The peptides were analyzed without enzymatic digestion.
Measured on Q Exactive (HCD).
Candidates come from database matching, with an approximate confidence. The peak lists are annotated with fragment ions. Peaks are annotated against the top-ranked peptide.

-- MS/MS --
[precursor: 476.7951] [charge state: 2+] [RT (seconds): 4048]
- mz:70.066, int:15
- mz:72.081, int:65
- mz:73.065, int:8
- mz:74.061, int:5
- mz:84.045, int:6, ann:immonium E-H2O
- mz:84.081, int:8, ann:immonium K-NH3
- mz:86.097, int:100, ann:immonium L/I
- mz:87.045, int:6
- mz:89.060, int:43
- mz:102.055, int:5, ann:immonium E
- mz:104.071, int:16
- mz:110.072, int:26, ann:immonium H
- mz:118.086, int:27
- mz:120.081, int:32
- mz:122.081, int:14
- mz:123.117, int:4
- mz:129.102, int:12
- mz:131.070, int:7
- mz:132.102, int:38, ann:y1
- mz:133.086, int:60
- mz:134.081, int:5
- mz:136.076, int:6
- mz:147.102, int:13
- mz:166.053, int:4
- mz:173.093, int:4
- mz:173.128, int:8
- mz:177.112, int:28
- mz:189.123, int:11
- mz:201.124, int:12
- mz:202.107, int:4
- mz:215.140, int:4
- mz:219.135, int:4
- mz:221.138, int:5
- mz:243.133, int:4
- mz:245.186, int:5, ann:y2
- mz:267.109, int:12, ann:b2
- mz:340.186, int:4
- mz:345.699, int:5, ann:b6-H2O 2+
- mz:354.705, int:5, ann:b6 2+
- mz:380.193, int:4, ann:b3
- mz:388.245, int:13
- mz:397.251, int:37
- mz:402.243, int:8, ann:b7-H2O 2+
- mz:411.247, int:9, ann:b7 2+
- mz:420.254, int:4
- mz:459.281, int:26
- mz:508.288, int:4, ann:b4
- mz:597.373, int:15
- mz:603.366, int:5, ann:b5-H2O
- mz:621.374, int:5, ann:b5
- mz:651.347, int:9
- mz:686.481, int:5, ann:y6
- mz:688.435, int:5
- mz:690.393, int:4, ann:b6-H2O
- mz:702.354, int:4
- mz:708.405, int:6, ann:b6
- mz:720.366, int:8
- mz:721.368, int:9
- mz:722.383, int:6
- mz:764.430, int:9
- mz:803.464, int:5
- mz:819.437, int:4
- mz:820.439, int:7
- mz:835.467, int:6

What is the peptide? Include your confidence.
HELKLSII [0.98]

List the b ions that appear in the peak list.
b2, b3, b4, b5, b6 and b7.

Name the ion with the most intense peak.
m/z 86.097: immonium L/I, the immonium ion of leucine or isoleucine.

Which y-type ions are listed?
y1, y2 and y6.